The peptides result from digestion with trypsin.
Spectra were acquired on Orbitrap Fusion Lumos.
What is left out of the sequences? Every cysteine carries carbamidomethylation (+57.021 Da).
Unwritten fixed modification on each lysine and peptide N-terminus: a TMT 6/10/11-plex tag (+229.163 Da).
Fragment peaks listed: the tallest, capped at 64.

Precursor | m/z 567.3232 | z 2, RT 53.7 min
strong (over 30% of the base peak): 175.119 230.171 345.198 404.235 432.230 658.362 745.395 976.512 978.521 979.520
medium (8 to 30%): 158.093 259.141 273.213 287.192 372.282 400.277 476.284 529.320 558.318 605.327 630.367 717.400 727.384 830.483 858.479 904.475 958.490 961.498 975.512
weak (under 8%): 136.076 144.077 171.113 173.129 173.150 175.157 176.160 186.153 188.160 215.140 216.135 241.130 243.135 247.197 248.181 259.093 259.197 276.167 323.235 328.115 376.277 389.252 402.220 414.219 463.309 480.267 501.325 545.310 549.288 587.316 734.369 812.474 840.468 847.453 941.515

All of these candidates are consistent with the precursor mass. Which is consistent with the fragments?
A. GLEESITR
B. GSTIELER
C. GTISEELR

Option A. Tally of matched b and y ions: 13 for A, 5 for B and 5 for C.

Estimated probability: 0.99
Interpreted peaks: y1-NH3 at 158.093, y1 at 175.119, intact tag at 230.171, y2-NH3 at 259.141, a1 at 259.197, y2 at 276.167, b1 at 287.192, a2 at 372.282, y3 at 389.252, b2 at 400.277, y4 at 476.284, a3 at 501.325, b3 at 529.320, precursor-H2O++ at 558.318, y5-H2O at 587.316, y5 at 605.327, a4 at 630.367, b4 at 658.362, a5 at 717.400, b5-H2O at 727.384, y6 at 734.369, b5 at 745.395, a6 at 830.483, b6-H2O at 840.468, y7 at 847.453, b6 at 858.479, b7-H2O at 941.515